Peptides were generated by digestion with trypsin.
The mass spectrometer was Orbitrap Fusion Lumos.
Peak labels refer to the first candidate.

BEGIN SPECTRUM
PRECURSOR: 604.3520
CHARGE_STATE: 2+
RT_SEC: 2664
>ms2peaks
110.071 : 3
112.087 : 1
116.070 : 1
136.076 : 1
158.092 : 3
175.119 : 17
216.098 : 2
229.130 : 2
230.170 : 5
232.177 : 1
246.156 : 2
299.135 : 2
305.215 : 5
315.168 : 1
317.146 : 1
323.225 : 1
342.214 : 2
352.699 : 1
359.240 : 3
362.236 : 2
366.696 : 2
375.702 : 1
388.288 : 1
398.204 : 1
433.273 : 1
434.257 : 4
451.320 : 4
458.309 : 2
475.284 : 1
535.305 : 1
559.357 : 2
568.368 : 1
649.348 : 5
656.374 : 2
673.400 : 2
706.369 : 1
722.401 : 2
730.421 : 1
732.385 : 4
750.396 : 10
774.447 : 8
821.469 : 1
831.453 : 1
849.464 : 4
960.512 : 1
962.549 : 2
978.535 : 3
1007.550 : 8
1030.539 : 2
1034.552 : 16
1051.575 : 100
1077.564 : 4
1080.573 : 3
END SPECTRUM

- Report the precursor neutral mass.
  Computed: 1206.689 Da. Method: (m/z − 1.00728) × 2.

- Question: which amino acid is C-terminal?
  Arginine [R].

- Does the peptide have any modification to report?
  Yes, report a TMTpro tag on the N-terminus.

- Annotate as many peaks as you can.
  R-NH3 immonium 112.087, y1-NH3 158.092, y1 175.119, y2-NH3 229.130, y2 246.156, int TNT-H2O 299.135, whole tag 305.215, int NTV 315.168, int TNT 317.146, y3-NH3 342.214, y3 359.240, b1 434.257, y4 458.309, b2 535.305, y5 559.357, b3 649.348, y6-NH3 656.374, y6 673.400, a4 722.401, b4-H2O 732.385, b4 750.396, y7 774.447, a5 821.469, b5-H2O 831.453, b5 849.464, b6 962.549

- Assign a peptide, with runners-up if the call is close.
  (tmtpro)-ETNTVLAR
Match confidence: near certain
Not ruled out: nothing close

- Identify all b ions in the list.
  b1, b2, b3, b4, b5 and b6.

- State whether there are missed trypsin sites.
  No site was missed.

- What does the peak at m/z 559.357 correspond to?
  m/z 559.357 is labelled y5, which refers to the last 5 residues (TVLAR), charge 1+.

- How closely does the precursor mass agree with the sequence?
  The m/z calculates to 604.3519, so the error is +0.1 ppm.